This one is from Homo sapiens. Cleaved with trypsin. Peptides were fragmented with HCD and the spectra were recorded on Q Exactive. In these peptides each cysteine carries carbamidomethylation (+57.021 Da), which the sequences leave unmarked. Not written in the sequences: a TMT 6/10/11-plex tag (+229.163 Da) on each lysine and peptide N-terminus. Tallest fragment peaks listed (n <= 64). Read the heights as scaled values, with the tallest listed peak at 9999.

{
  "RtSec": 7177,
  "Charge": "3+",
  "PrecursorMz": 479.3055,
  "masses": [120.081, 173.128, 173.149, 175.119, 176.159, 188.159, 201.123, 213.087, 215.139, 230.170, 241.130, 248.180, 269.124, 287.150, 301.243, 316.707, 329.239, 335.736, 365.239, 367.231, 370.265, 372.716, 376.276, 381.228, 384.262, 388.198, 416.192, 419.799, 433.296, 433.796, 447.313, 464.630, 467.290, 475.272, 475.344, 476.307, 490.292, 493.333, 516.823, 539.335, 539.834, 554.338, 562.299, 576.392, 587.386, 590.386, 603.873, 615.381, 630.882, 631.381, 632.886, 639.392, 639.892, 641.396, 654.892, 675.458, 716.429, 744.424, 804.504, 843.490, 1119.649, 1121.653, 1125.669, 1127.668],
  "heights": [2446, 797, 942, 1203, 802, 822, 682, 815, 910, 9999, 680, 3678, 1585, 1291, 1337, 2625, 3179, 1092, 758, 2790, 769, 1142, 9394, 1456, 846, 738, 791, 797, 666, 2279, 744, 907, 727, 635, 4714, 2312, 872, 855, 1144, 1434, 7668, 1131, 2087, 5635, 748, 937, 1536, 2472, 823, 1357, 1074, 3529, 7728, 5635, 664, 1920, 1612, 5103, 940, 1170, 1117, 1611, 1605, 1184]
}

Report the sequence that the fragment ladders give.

The neutral mass calculated from the precursor m/z 479.3055 and charge 3+ is 1434.895 Da.

y series, C-terminal end first, starting from the mass of water plus a proton (19.018):
y1 376.276: +357.258 = K(+229.16)
y2 475.344: +99.068 = V
y3 576.392: +101.048 = T
y4 675.458: +99.066 = V
y5 804.504: +129.046 = E
Whole peptide (MH+) minus the last y ion: 631.40 = a gap, left open

b series read N-terminus first; origin at a proton (1.007):
b1 329.239: +328.232 = V with the terminal +229.16
b2 476.307: +147.068 = F

The complement of y 804.504 lies 156.10 from b 476.307: R

The spectrum is assigned to VFREVTVK, calculated mass 1434.896 Da.

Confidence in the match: very high
Identified fragments:
y1	376.28
y2	475.34
y3	576.39
y4	675.46
y5	804.50
y7 2+	554.34
b1	329.24
b2	476.31
b3 2+	316.71
b4 2+	381.23
b3-NH3	615.38
b4-NH3	744.42
b4-NH3 2+	372.72
b5-NH3	843.49
a1	301.24
immonium F	120.08
intact tag	230.17